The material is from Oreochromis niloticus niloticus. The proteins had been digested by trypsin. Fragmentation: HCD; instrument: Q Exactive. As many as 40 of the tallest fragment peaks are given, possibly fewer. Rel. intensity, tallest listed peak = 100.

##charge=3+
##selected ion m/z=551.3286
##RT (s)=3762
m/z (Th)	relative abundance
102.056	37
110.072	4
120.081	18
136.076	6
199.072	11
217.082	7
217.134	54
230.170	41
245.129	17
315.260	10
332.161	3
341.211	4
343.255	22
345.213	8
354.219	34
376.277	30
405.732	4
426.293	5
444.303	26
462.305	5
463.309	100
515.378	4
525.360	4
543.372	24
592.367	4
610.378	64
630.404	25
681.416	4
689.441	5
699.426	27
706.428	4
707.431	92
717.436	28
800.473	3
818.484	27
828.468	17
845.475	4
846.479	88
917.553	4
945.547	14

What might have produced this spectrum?
(+229.16)-ITVSSEVPFSK(+229.16) - 99%

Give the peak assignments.
- 463.309: y2
- 707.431: y4
- 846.479: b6
- 610.378: y3
- 217.134: internal-PF-CO
- 230.170: intact tag
- 102.056: imm E
- 354.219: y4^2+
- 376.277: y1
- 717.436: b5
- 699.426: b5-H2O
- 818.484: a6
- 444.303: b2
- 630.404: b4
- 543.372: b3
- 343.255: b1
- 120.081: imm F
- 245.129: internal-PF
- 828.468: b6-H2O
- 945.547: b7
- 199.072: internal-SE-H2O
- 315.260: a1
- 345.213: y4-H2O^2+
- 217.082: internal-SE
- 426.293: b2-H2O
- 689.441: a5
- 917.553: a7
- 515.378: a3
- 592.367: y3-H2O
- 525.360: b3-H2O
- 332.161: internal-PFS

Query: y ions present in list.
y1, y2, y3 and y4.

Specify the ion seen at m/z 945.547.
mz=945.547; ion=b7; description=the first 7 residues (ITVSSEV), charge 1+